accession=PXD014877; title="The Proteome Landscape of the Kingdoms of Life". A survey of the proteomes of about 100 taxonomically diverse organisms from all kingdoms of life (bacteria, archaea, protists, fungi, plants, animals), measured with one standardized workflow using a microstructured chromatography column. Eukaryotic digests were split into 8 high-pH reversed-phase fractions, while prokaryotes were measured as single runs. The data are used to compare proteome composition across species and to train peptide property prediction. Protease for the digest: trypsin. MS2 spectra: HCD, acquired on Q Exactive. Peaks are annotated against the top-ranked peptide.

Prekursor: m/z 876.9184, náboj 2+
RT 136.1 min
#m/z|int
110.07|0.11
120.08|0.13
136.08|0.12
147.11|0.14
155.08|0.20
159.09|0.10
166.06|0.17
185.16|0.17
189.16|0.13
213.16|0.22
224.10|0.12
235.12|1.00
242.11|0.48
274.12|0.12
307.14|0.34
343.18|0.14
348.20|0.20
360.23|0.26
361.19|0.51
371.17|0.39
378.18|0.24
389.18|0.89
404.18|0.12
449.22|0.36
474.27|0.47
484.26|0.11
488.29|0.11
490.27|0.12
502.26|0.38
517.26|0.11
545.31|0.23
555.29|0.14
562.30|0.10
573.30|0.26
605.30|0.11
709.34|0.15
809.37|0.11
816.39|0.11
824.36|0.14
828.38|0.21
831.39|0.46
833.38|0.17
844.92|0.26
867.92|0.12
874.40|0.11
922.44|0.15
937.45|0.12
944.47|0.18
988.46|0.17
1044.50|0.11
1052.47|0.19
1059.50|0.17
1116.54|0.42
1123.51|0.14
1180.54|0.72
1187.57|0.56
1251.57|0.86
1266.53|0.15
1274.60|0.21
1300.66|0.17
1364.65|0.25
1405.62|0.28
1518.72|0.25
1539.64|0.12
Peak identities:
ion	m/z
y1 +K	147.11
y2 +C[+57.0215]	307.14
y3 +A	378.18
y4 +A	449.22
y5 +I	562.30
y6 +M[+15.9949]	709.34
y7 +D	824.36
y8 +I	937.45
y9 +D	1052.47
y10 +A	1123.51
y11 +G	1180.54
y12 +A	1251.57
y13 +I	1364.65
y16(2+) +GSF	828.38
b2 +PG	155.08
b3 +S	242.11
b4 +F	389.18
b5 +I	502.26
b6 +A	573.30
b9 +GAD	816.39
b11 +ID	1044.50
y11-CH4SO	1116.54
y12-CH4SO	1187.57
y13-CH4SO	1300.66
b3-H2O	224.10
b4-H2O	371.17
b5-H2O	484.26
b6-H2O	555.29
a4	361.19
a5	474.27
a6	545.31
precursor-CH4SO(2+)	844.92
precursor-H2O(2+)	867.92
imm F	120.08
Possible identities:
* PGSFIAGADIDM[+15.9949]IAAC[+57.0215]K	99%
Modifications: oxidation on M12 and carbamidomethylation on C16
Monoisotopic mass: 1751.8222 Da
Mass error: +0.0 ppm
Backbone bonds with an ion: 16 of 16